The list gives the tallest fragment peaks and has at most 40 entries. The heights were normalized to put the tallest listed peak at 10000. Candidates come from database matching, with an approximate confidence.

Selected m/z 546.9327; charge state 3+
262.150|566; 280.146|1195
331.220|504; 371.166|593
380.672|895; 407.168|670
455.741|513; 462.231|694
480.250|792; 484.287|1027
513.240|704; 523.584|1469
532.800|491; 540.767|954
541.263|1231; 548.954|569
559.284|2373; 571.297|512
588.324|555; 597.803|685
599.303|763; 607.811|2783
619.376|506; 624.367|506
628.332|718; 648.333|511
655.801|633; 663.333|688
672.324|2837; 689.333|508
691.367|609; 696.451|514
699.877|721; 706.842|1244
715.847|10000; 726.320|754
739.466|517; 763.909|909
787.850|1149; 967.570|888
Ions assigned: 331.220 = y2 +RR, 588.324 = y5 +AAD, 480.250 = y8++ +LEE, 559.284 = y10++ +AS, 607.811 = y11++ +P, 672.324 = y12++ +E, 715.847 = y13++ +S, 571.297 = y5-NH3, 599.303 = y11-NH3++, 663.333 = y12-H2O++, 706.842 = y13-H2O++, 407.168 = b4-H2O, 541.263 = prec-NH3+++
Peptide call: AHSEPASLEEAADRR (prob. 0.99)
Chemical formula: C66H107N23O26
Calculated monoisotopic mass: 1637.7758 Da
Explained intensity: 56%
Backbone bonds with an ion: 7 of 14
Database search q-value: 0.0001
Protein's organism: Arabidopsis thaliana
Order taken from the database: A1-H2, A6-S7, L8-E10, A11-D13

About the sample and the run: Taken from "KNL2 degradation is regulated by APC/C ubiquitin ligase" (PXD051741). The sample was taken from Arabidopsis thaliana. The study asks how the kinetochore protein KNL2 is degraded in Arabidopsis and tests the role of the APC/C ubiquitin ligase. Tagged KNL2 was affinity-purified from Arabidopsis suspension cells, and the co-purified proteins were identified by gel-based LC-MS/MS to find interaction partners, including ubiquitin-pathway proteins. The sample: extract: IgG bead affinity purification, in-gel tryptic digest. Digestion protease: trypsin. For these measurements the instrument was maXis.